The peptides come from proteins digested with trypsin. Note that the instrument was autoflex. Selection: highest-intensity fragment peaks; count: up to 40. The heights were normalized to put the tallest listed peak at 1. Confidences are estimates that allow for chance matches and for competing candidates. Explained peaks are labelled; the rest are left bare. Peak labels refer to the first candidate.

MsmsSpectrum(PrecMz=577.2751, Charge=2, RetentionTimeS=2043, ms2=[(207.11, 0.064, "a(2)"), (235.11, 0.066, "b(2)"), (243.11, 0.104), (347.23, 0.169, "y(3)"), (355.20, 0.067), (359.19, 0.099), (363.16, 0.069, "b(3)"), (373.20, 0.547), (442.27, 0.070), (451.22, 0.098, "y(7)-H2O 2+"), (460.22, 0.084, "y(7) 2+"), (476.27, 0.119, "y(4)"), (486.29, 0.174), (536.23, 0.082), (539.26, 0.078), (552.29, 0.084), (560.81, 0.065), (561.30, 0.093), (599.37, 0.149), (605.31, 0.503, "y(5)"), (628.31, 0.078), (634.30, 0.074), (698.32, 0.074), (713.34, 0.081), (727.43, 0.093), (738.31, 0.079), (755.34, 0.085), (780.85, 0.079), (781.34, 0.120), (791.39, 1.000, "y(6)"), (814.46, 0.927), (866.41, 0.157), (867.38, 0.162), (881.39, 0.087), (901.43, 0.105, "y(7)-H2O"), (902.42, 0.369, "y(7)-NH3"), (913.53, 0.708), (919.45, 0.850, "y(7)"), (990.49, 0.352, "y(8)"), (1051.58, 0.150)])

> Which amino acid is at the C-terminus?
Residue: lysine (K).

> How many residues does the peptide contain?
Its length is 9 residues.

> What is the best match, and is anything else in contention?
  YAQWEESLK (prob. 99%)

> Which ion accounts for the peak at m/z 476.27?
m/z 476.27 is assigned as y(4), that is, the last 4 residues (ESLK), charge 1+.

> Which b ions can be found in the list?
b2 and b3.

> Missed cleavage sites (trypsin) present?
No, none.